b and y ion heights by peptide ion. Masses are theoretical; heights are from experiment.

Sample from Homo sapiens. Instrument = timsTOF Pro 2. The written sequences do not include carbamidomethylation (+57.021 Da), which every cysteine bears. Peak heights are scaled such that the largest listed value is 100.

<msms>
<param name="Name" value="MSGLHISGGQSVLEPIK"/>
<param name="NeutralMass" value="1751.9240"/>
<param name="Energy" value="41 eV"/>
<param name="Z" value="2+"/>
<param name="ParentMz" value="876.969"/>
<mz>276.101 357.250 486.292 526.244 639.328 698.445 726.360 783.382 968.462 970.557 1114.610 1227.694 1267.646</mz>
<rel_int>72 100 69 70 67 6 56 58 34 43 71 67 25</rel_int>
<ion>"b_3+" "y_3+" "y_4+" "b_5+" "b_6+" "y_6+" "b_7+" "b_8+" "b_10+" "y_9+" "y_11+" "y_12+" "b_13+"</ion>
</msms>

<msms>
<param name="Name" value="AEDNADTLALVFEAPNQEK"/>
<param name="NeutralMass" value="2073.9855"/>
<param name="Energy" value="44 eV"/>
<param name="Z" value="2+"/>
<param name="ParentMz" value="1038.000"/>
<mz>276.155 316.114 404.214 430.157 501.194 518.257 615.310 616.221 686.347 717.269 815.389 830.353 901.390 962.458 1014.474 1061.526 1113.542 1174.610 1245.647 1260.611 1358.731 1389.653</mz>
<rel_int>36 20 31 30 38 22 79 31 100 27 18 48 27 46 41 29 27 50 21 22 7 28</rel_int>
<ion>"y_2+" "b_3+" "y_3+" "b_4+" "b_5+" "y_4+" "y_5+" "b_6+" "y_6+" "b_7+" "y_7+" "b_8+" "b_9+" "y_8+" "b_10+" "y_9+" "b_11+" "y_10+" "y_11+" "b_12+" "y_12+" "b_13+"</ion>
</msms>

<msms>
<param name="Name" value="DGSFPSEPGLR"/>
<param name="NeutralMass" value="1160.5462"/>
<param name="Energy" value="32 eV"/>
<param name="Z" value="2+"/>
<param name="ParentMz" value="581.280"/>
<mz>260.088 345.224 442.277 571.320 658.352 755.405 902.473 989.505</mz>
<rel_int>41 23 16 31 47 100 24 13</rel_int>
<ion>"b_3+" "y_3+" "y_4+" "y_5+" "y_6+" "y_7+" "y_8+" "y_9+"</ion>
</msms>

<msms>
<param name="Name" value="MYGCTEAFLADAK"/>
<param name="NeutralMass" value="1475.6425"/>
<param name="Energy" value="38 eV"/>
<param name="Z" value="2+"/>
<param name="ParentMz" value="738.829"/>
<mz>218.150 295.111 333.177 352.133 404.214 512.163 517.298 664.366 735.404 813.291 864.446 965.494 1125.525 1144.480 1182.546</mz>
<rel_int>100 88 53 46 62 85 74 42 38 58 59 55 26 66 51</rel_int>
<ion>"y_2+" "b_2+" "y_3+" "b_3+" "y_4+" "b_4+" "y_5+" "y_6+" "y_7+" "b_7+" "y_8+" "y_9+" "y_10+" "b_10+" "y_11+"</ion>
</msms>

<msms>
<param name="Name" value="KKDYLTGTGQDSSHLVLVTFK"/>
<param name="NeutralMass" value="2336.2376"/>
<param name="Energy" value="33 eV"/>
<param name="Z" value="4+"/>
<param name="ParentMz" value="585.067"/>
<mz>294.181 324.689 395.229 494.297 535.287 565.832 607.381 623.346 648.372 687.375 706.450 715.886 749.419 759.863 766.409 794.920 806.441 819.534 845.444 865.939 907.488 964.510 1043.625 1105.079 1130.657 1245.684 1294.627</mz>
<rel_int>64 75 100 39 44 70 39 52 59 55 66 91 36 42 42 47 44 20 43 34 47 17 24 10 17 24 38</rel_int>
<ion>"y_2+" "b_5++" "y_3+" "y_4+" "b_4+" "y_10++" "y_5+" "y_11++" "b_5+" "y_12++" "y_6+" "y_13++" "b_6+" "b_14++" "y_14++" "y_15++" "b_7+" "y_7+" "y_16++" "b_16++" "b_8+" "b_9+" "y_9+" "y_20++" "y_10+" "y_11+" "b_12+"</ion>
</msms>

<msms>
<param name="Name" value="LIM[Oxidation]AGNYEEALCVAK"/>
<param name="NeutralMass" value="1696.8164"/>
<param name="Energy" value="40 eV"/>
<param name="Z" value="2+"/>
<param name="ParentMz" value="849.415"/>
<mz>317.218 374.211 445.248 477.249 502.269 590.333 616.312 661.370 779.376 790.413 908.418 919.455 1082.519 1221.582 1253.583 1324.620 1471.656</mz>
<rel_int>80 76 67 100 73 81 48 45 96 46 35 74 50 61 58 74 76</rel_int>
<ion>"y_3+" "b_3+" "b_4+" "y_4+" "b_5+" "y_5+" "b_6+" "y_6+" "b_7+" "y_7+" "b_8+" "y_8+" "y_9+" "b_11+" "y_11+" "y_12+" "y_13+"</ion>
</msms>

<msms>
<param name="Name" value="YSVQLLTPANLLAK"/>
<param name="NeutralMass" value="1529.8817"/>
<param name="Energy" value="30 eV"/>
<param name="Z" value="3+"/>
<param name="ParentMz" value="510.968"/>
<mz>350.171 363.729 414.253 478.230 527.337 558.361 591.314 629.398 726.451 805.445 827.499</mz>
<rel_int>55 75 62 32 54 46 30 68 100 65 4</rel_int>
<ion>"b_3+" "y_7++" "y_8++" "b_4+" "y_10++" "y_5+" "b_5+" "y_6+" "y_7+" "b_7+" "y_8+"</ion>
</msms>

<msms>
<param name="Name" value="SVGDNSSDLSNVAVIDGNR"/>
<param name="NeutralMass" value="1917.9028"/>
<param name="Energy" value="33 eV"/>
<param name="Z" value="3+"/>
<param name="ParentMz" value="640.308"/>
<mz>346.183 422.238 461.210 473.199 574.294 636.831 673.363 744.400 762.290 838.398 843.468 875.374 957.511 1076.449 1175.517</mz>
<rel_int>88 71 32 33 50 24 100 67 29 49 58 52 30 80 39</rel_int>
<ion>"y_3+" "y_8++" "y_4+" "b_5+" "y_5+" "y_12++" "y_6+" "y_7+" "b_8+" "y_16++" "y_8+" "b_9+" "y_9+" "b_11+" "b_12+"</ion>
</msms>

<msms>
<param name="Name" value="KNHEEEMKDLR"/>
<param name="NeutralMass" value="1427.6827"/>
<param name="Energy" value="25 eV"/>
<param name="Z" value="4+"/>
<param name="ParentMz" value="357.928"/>
<mz>288.203 396.208 403.230 509.247 525.250 531.325 638.289 662.365 791.408</mz>
<rel_int>57 100 49 46 65 67 44 34 41</rel_int>
<ion>"y_2+" "y_6++" "y_3+" "b_4+" "y_8++" "y_4+" "b_5+" "y_5+" "y_6+"</ion>
</msms>

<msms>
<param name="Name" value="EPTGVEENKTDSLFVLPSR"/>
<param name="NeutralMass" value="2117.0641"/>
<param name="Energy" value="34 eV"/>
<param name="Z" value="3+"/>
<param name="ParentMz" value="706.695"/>
<mz>359.204 359.716 385.172 472.288 484.240 543.259 571.356 613.283 631.859 644.289 688.880 718.425 742.325 753.402 774.365 817.923 823.899 831.509 856.368 895.968 918.541 984.463 1033.568 1134.615 1287.570</mz>
<rel_int>44 59 24 65 54 54 100 31 37 52 45 44 28 24 32 27 32 31 18 29 32 33 28 34 32</rel_int>
<ion>"y_3+" "y_6++" "b_4+" "y_4+" "b_5+" "b_10++" "y_5+" "b_6+" "y_11++" "b_12++" "y_12++" "y_6+" "b_7+" "y_13++" "b_14++" "y_14++" "b_15++" "y_7+" "b_8+" "y_16++" "y_8+" "b_9+" "y_9+" "y_10+" "b_12+"</ion>
</msms>